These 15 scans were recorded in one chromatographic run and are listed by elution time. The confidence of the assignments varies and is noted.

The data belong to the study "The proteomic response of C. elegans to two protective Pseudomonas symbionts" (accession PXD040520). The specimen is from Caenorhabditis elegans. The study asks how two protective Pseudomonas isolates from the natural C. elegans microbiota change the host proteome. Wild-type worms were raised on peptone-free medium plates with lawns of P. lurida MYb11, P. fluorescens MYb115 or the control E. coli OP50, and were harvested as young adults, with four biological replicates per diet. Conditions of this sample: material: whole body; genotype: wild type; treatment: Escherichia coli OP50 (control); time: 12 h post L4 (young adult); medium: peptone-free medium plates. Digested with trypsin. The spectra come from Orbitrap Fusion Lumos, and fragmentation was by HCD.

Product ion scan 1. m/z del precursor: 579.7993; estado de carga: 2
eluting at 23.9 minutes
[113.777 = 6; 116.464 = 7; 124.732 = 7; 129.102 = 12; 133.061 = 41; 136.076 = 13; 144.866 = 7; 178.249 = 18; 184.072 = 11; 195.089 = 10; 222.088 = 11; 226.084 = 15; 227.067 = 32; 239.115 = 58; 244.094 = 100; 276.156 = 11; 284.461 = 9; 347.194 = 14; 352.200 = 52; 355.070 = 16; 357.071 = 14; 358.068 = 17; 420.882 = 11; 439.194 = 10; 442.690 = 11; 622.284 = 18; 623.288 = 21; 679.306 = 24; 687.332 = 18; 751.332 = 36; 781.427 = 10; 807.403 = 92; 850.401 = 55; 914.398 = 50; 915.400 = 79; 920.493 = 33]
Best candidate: unidentified

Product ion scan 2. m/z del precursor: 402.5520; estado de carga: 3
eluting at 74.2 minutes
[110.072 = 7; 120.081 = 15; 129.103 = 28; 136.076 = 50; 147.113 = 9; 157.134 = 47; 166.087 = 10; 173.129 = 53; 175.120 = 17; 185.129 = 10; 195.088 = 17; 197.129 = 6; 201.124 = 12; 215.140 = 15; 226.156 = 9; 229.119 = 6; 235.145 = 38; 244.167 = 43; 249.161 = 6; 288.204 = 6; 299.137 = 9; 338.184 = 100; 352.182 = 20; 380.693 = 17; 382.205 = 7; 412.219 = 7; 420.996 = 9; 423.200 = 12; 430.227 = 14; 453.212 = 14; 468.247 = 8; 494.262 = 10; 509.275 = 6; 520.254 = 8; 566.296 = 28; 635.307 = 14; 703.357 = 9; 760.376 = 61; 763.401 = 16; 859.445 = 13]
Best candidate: TVEIKDFEPK
Confidence: good
Lower-ranked matches: none close
Mods: none; Error: +0.2 ppm; Organism: Caenorhabditis elegans
Peak annotations: [(120.081, "imm(F)"), (129.103, "y1-H2O"), (147.113, "y1"), (173.129, "a2"), (201.124, "b2"), (226.156, "y2-H2O"), (244.167, "y2"), (382.205, "y6 2+"), (494.262, "y8-H2O 2+"), (635.307, "y5"), (763.401, "y6")]
Probable co-eluting peptide: ALYVGHLDYR, charge 3, m/z 402.88; its peaks: y1 175.120, b2 185.129, y2 338.184, y3 453.212, y4 566.296, y5 703.357, y6 760.376, y7 859.445

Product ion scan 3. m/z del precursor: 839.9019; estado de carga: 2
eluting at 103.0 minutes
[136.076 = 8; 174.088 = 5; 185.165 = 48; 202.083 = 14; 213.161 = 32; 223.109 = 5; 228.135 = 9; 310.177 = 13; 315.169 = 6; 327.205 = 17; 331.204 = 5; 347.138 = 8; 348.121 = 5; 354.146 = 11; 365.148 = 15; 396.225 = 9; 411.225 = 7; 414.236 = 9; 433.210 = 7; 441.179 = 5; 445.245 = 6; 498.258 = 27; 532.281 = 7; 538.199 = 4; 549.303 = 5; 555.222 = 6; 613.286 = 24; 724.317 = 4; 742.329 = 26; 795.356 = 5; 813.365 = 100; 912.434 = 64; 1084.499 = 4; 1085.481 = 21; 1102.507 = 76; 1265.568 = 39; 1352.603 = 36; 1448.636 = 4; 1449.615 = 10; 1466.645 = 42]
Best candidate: no confident match

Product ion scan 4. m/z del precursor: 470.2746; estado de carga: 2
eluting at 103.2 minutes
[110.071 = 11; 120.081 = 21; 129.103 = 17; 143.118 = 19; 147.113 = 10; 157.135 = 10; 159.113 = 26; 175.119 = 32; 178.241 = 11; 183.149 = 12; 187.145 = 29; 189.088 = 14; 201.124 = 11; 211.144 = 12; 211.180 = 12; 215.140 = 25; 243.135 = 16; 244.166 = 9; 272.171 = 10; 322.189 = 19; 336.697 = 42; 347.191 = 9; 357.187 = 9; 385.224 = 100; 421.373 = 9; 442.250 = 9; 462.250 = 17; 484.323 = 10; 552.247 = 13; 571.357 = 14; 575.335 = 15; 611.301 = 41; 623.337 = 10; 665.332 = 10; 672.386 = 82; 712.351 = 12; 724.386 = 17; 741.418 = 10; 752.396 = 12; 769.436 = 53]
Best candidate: GLPPLWTR
Confidence: good
Lower-ranked matches: none close
Mods: none; Error: +0.9 ppm
Peak annotations: [(143.118, "a2"), (175.119, "y1"), (183.149, "internal LP-CO"), (211.144, "internal LP"), (336.697, "y5 2+"), (385.224, "y6 2+"), (462.250, "y3"), (575.335, "y4"), (672.386, "y5"), (769.436, "y6")]

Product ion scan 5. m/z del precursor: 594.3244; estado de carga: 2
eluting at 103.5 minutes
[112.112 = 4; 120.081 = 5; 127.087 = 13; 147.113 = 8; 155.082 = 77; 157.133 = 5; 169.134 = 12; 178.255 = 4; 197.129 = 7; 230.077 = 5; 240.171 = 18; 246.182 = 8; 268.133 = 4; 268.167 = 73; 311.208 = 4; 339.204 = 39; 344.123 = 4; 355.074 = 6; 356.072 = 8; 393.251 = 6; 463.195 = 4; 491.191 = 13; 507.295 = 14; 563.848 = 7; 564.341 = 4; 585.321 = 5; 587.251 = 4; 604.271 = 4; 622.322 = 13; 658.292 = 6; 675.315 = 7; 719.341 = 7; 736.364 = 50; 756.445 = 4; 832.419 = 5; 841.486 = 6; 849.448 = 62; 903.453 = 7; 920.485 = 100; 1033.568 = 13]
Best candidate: no peptide assigned

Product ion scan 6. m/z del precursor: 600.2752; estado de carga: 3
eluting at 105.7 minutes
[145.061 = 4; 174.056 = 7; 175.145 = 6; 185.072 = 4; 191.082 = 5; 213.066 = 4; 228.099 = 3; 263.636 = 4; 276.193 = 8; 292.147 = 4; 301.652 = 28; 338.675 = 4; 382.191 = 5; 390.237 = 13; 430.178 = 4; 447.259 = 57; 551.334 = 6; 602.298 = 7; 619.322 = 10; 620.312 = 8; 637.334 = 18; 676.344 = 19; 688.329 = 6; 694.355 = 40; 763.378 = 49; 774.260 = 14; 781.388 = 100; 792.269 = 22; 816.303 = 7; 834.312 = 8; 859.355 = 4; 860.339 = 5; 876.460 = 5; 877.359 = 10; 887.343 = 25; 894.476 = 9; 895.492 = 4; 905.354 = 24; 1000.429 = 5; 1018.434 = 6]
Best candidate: no confident match

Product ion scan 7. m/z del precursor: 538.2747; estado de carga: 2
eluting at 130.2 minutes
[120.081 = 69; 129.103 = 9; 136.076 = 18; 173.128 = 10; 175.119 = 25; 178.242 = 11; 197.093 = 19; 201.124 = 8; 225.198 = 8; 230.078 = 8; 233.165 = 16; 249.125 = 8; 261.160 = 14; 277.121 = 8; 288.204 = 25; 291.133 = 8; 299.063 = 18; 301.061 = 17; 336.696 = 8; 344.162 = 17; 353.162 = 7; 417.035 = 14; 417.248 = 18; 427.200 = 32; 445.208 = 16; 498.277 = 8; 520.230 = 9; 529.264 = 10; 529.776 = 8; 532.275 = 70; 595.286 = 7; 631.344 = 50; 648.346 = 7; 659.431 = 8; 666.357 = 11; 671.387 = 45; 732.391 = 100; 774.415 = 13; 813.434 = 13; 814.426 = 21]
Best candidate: no reliable match

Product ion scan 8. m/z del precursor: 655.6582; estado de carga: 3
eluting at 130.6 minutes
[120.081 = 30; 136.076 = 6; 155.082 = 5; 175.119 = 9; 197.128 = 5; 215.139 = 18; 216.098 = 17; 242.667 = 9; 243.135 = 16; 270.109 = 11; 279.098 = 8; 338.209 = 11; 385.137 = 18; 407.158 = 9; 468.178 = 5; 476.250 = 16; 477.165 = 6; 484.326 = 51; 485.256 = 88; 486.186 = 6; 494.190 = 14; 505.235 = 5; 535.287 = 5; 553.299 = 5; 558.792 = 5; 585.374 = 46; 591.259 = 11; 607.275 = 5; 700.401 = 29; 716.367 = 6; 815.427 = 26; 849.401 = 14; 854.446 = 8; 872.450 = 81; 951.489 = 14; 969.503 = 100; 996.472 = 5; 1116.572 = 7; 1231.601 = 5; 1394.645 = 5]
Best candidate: unassigned

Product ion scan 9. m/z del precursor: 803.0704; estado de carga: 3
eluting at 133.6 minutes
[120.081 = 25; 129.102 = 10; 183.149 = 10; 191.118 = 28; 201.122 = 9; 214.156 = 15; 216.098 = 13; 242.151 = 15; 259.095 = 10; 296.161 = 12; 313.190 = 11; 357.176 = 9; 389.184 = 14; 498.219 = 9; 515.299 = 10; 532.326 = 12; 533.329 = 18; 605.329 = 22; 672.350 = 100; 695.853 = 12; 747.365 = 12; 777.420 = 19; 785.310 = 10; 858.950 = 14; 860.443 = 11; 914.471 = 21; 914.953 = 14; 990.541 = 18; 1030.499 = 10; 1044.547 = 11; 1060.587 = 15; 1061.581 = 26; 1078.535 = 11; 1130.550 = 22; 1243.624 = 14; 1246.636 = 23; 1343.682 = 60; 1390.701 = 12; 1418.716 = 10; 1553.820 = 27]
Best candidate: AFTNEQLNVFLTDHTAPFVDK
Confidence: good
Lower-ranked matches: none close
Mods: none; Error: +1.6 ppm; Organism: Caenorhabditis elegans
Peak annotations: [(120.081, "imm(F)"), (129.102, "y1-H2O"), (191.118, "a2"), (605.329, "y5"), (695.853, "y12 2+"), (777.420, "y7"), (858.950, "y15 2+"), (914.471, "y8"), (1130.550, "y10"), (1243.624, "y11"), (1390.701, "y12")]

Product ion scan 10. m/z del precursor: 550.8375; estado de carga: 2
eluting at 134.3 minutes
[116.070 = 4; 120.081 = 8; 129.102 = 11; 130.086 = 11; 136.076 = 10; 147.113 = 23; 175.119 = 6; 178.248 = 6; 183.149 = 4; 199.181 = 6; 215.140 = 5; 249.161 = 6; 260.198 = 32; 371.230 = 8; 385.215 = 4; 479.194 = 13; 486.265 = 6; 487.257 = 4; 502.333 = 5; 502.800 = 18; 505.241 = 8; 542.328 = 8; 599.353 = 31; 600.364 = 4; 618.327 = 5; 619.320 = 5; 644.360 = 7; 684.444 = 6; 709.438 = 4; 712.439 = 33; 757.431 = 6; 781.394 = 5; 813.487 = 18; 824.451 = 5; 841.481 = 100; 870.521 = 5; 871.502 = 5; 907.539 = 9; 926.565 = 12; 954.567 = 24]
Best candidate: EKLDIKNLK
Confidence: fair
Lower-ranked matches: none close
Peak annotations: [(129.102, "y1-H2O"), (130.086, "y1-NH3"), (147.113, "y1"), (260.198, "y2"), (371.230, "b3"), (502.333, "y4"), (542.328, "parent-NH3 2+"), (712.439, "y6-H2O"), (813.487, "a7"), (824.451, "b7-NH3"), (841.481, "b7"), (926.565, "a8"), (954.567, "b8")]

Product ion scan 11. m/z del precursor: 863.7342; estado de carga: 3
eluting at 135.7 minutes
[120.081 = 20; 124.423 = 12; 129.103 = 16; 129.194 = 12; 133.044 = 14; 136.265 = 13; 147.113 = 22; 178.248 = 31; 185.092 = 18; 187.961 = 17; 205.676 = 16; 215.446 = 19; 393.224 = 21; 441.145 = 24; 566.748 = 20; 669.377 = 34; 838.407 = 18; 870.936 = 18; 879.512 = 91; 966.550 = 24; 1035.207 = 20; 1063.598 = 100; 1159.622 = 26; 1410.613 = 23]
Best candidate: FTLTQC(cam)NTDNC(cam)GNPSPIYIAFR
Confidence: tentative
Lower-ranked matches: none close
Peak annotations: [(120.081, "imm(F)"), (133.044, "imm(C(cam))"), (185.092, "internal PS"), (393.224, "y3"), (669.377, "y5"), (879.512, "y7"), (966.550, "y8"), (1063.598, "y9"), (1159.622, "y10-H2O")]

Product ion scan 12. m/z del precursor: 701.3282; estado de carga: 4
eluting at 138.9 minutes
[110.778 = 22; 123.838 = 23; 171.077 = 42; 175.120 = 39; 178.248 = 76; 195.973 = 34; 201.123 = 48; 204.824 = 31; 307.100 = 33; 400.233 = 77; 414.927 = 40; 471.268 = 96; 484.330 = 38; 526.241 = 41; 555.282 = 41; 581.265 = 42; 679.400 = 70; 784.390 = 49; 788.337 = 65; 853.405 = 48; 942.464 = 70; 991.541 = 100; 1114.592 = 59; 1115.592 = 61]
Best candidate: no reliable match

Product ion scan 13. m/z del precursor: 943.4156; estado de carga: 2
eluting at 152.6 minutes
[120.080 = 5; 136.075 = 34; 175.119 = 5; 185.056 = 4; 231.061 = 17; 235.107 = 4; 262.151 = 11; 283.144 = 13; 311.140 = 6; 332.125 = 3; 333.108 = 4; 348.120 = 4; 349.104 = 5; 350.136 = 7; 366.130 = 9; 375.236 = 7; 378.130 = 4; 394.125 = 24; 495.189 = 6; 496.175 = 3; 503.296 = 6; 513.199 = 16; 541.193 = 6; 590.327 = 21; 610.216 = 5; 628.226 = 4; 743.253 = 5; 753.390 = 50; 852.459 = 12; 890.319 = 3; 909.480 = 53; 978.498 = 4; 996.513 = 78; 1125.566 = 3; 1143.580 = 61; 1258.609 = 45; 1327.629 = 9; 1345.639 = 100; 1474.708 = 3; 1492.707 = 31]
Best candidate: no peptide assigned

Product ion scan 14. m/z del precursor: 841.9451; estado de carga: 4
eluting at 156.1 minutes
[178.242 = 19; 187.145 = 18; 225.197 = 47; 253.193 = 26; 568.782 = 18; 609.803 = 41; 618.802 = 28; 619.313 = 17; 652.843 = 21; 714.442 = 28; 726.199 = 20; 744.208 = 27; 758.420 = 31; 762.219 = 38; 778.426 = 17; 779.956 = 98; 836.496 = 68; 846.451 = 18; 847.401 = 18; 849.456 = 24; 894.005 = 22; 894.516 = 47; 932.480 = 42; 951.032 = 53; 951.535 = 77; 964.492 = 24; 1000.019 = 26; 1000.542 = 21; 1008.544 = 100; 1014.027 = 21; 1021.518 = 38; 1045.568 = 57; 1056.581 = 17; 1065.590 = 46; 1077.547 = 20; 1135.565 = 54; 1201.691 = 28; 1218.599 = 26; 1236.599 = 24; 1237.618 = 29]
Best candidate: no confident match

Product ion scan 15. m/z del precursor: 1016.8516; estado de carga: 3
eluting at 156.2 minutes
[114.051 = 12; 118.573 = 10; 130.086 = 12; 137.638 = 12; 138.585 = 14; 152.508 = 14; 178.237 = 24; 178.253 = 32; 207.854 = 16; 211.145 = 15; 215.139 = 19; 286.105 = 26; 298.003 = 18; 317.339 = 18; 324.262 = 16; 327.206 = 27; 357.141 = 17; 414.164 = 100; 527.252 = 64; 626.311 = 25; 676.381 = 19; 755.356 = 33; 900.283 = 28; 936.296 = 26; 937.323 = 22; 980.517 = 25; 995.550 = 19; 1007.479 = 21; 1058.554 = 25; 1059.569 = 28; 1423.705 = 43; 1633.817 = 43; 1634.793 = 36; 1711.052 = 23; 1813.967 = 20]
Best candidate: not identified